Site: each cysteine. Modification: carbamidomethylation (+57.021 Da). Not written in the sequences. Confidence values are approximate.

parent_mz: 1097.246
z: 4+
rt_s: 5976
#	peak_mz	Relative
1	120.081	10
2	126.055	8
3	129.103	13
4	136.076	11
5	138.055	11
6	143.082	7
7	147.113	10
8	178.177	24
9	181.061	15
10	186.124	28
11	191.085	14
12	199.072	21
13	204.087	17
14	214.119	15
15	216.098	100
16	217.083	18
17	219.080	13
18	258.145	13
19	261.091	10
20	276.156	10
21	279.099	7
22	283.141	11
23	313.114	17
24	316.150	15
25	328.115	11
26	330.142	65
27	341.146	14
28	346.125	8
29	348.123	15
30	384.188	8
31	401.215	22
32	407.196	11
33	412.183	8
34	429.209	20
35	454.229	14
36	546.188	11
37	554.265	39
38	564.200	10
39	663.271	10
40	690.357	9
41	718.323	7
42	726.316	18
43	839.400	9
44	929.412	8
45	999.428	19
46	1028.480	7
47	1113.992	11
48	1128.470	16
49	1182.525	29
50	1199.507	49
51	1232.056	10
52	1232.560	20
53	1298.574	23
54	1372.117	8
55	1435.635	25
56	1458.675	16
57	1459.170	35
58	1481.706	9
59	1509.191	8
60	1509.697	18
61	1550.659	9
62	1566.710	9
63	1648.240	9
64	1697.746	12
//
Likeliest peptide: SQNVSMESEVYDTPENIVHGSGSQLFDHVAECLGDFMEK
Certainty: 99%
PTMs: only the fixed ones | Molecular formula: C186H281N49O68S3 | Matched intensity: 85% | Bonds covered: 23 of 38 | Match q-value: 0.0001 | Organism: Mus musculus | Order not fixed by the main ion series: S1-Q2, S5-V10, P14-I17, G20-L25, G34-D35
Ion assignments: b2 at 216.098 | b3 at 330.142 | y10 at 1199.507 | y4 at 554.265 | y26 2+ iso1 at 1459.170 | y21 2+ at 1182.525 | internal-NV-CO at 186.124 | y12 at 1435.635 | y11 at 1298.574 | a4 at 401.215 | b2-NH3 at 199.072 | b4 at 429.209 | y22 2+ iso1 at 1232.560 | y8 at 999.428 | internal-ES at 217.083 | y27 2+ iso1 at 1509.697 | y6 at 726.316 | b3-NH3 at 313.114 | y26 2+ at 1458.675 | y9 at 1128.470 | internal-NV at 214.119 | internal-SME at 348.123 | internal-SEV at 316.150 | internal-SM-CO at 191.085 | internal-PEN at 341.146 | internal-PENI at 454.229 | internal-SM at 219.080 | y2-H2O at 258.145 | y1-H2O at 129.103 | y14 at 1697.746 | y20 2+ at 1113.992 | y3 at 407.196 | imm(Y) at 136.076 | internal-ESE-H2O at 328.115 | internal-ME at 261.091 | y22 2+ at 1232.056 | y1 at 147.113 | y2 at 276.156 | imm(F) at 120.081 | y7 at 839.400 | y29 2+ at 1648.240 | internal-PENIVH at 690.357 | y13 at 1550.659 | y28 2+ at 1566.710 | b4-NH3 at 412.183 | internal-ESE at 346.125 | y27 2+ at 1509.191 | internal-YD at 279.099 | y12 2+ at 718.323

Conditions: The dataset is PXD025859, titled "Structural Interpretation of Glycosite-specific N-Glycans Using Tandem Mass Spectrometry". Conditions of this sample: organism: Mus musculus; material: brain; treatment: hexosaminidase. Protein digestion was performed with trypsin. Measured on Orbitrap Fusion Lumos (HCD).